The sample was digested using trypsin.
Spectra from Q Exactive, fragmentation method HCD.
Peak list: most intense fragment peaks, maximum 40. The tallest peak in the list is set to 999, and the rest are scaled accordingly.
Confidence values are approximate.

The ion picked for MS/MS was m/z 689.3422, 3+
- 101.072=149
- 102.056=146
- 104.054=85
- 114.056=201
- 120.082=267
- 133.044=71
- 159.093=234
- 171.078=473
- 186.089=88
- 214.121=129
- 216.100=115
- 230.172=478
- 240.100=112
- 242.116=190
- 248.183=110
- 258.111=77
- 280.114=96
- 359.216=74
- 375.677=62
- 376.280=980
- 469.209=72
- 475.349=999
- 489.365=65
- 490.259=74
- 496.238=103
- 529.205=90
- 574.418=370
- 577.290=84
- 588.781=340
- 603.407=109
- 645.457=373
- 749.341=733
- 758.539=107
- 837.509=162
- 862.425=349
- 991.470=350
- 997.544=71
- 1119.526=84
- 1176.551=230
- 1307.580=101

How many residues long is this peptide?
Number of residues: 17.

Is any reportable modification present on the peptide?
Yes. Mods: acetylation on the N-terminus, carbamidomethylation on C12 and a TMT 6/10/11-plex tag on K17.

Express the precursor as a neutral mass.
Neutral mass = 3 × (m/z − 1.00728) = 2065.005 Da.

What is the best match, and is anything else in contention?
(+42.01)-AGAGGGNDIQWC(+57.02)FSQVK(+229.16)
Certainty: 99%
Alternatives: none

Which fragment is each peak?
475.349 y2, 376.280 y1, 230.172 whole tag, 171.078 b2, 120.082 immonium F, 159.093 immonium W, 114.056 b1, 242.116 b3, 837.509 y5, 101.072 immonium Q, 214.121 a3, 216.100 internal SQ, 603.407 y3, 186.089 internal GAG, 997.544 y6, 133.044 immonium C(cam)

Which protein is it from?
Serine/threonine-protein phosphatase 2A 55 kDa regulatory subunit B alpha isoform (Ppp2r2a, Q6P1F6, Mus musculus), residues 2 to 18.

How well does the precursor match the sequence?
From the calculated m/z, 689.3369, an error of +7.6 ppm follows.

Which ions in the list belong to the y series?
y1, y2, y3, y5 and y6.

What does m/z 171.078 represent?
For m/z 171.078, the assignment is b2: the first 2 residues (AG), charge 1+.